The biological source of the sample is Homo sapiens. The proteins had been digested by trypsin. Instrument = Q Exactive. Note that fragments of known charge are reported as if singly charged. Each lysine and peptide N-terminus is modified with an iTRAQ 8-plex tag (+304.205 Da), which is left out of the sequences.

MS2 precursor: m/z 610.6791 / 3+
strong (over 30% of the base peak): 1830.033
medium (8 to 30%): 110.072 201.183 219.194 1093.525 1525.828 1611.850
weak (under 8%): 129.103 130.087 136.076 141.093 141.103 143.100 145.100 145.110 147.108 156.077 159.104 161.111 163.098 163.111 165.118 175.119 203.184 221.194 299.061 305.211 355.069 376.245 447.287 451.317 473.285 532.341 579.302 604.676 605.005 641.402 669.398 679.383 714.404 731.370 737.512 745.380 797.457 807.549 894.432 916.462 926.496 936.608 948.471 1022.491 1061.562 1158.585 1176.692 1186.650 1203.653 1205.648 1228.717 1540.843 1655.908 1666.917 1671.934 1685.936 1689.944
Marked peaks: imm(Y) at 136.076; y1 at 175.119; whole tag at 305.211; y4 at 473.285; precursor-H2O 3+ at 604.676; precursor-NH3 3+ at 605.005; b6 2+ at 679.383; y6 at 731.370; b1 at 737.512; y7 at 894.432; b3 at 936.608; y8 at 1022.491; y9 at 1093.525; b5 at 1228.717; b9 at 1655.908; precursor at 1830.033
Interpretation: KAQYEEIANR - firm, 99%
PTMs: only the fixed ones | Formula: C66[13C]14H132N22[15N]2O24 | Theoretical neutral mass: 1829.0257 Da | Mass error: -5.6 ppm | Explained intensity: 45% | Species: Homo sapiens | Termini: one end was not made by the enzyme | Residues the ladder does not order: I7-N9